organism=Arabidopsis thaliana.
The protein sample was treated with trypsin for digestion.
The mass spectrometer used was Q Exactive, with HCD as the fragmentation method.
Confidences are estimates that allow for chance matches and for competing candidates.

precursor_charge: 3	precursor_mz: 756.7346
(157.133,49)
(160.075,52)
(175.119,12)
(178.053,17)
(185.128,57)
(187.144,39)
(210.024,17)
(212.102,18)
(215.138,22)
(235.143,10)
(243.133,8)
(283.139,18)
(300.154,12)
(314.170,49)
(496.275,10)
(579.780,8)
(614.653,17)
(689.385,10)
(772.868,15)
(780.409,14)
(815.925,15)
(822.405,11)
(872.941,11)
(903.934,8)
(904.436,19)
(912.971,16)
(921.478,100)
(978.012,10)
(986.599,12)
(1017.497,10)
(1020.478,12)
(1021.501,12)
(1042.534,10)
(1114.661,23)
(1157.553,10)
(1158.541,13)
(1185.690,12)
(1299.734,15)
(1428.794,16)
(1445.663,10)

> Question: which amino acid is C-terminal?
Lysine, i.e. K.

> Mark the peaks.
689.39 = y6, 986.60 = y9 +ALI, 1114.66 = y11 +GA, 1185.69 = y12 +A, 1299.73 = y13 +N, 1428.79 = y14 +E, 780.41 = y15++ +M, 815.93 = y16++ +A, 872.94 = y17++ +N, 921.48 = y18++ +P, 978.01 = y19++ +L, 1042.53 = y20++ +E, 185.13 = b2 +AI, 314.17 = b3 +E, 912.97 = y18-NH3++, 822.41 = b8-H2O, 157.13 = a2, 212.10 = internal-PN, 215.14 = internal-IE-CO, 243.13 = internal-IE, 283.14 = internal-PNA, 300.15 = internal-EVA

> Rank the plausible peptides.
AIELPNAMENAGAALIREVASK
Reliability: very high, 99%
Competing matches: none

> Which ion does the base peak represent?
m/z 921.478 is y18++: the last 18 residues (PNAMENAGAALIREVASK), charge 2+.

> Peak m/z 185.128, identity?
m/z 185.128 represents b2, namely the first 2 residues (AI), charge 1+.

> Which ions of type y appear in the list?
y6, y9, y11, y12, y13, y14, y15, y16, y17, y18, y19 and y20.

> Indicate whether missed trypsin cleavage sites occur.
The sequence shows 1: after R17.